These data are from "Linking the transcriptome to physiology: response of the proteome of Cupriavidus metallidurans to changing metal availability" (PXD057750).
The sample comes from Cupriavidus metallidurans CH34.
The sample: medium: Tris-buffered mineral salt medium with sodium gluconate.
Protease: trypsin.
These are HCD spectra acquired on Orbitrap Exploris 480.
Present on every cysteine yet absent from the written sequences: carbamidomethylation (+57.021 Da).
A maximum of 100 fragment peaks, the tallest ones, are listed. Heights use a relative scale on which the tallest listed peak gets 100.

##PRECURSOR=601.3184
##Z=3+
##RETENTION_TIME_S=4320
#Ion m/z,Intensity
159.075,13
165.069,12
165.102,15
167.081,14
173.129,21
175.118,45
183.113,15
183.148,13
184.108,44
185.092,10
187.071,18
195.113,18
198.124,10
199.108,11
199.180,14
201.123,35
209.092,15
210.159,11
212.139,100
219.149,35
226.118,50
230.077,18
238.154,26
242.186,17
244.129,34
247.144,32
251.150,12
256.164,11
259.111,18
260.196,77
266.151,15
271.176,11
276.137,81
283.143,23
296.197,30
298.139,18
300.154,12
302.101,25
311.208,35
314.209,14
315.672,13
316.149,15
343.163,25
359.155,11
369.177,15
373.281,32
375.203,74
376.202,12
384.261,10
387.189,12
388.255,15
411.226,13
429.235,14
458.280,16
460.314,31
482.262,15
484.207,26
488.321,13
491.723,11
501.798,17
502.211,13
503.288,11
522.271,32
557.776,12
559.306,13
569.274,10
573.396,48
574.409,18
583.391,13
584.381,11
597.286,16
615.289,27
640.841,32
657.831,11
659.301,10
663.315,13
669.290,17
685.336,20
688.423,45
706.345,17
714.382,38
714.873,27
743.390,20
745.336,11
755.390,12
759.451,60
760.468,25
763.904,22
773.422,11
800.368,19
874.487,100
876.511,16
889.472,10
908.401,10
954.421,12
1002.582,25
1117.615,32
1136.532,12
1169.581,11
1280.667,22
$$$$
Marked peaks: 874.487: y8, 212.139: b2-CH4SO, 276.137: b2, 260.196: y2, 375.203: b3, 759.451: y7, 573.396: y5, 688.423: y6, 714.382: y12++, 201.123: internal-LS, 219.149: internal-VF-CO, 311.208: b3-CH4SO, 244.129: internal-DK, 247.144: internal-VF, 522.271: b4, 640.841: y11++, 1117.615: y10, 373.281: y3, 460.314: y4, 296.197: internal-LSL-H2O, 615.289: b10++, 1002.582: y9, 302.101: internal-DAD, 1280.667: y11, 763.904: y13++, 173.129: internal-LS-CO, 685.336: b5, 800.368: b6, 259.111: b2-NH3, 298.139: internal-DLS-H2O, 187.071: internal-DA, 242.186: y2-H2O, 501.798: y9++, 316.149: internal-DLS, 183.113: internal-LS-H2O, 314.209: internal-LSL, 429.235: y8-NH3++, 159.075: internal-DA-CO, 559.306: y10++, 663.315: b11-NH3++, 387.189: internal-ADLS, 755.390: y13-NH3++, 300.154: internal-ADL, 359.155: internal-DKD
Call: M[Oxidation]KVFYDKDADLSLIK
Estimated probability: 99%
Modifications: oxidation on M1; Theoretical neutral mass: 1800.9332 Da; Share of listed intensity explained: 61%; Cleavages seen: 12 of 14; Taxon: Cupriavidus metallidurans; Residues the ladder does not order: M1-K2, I14-K15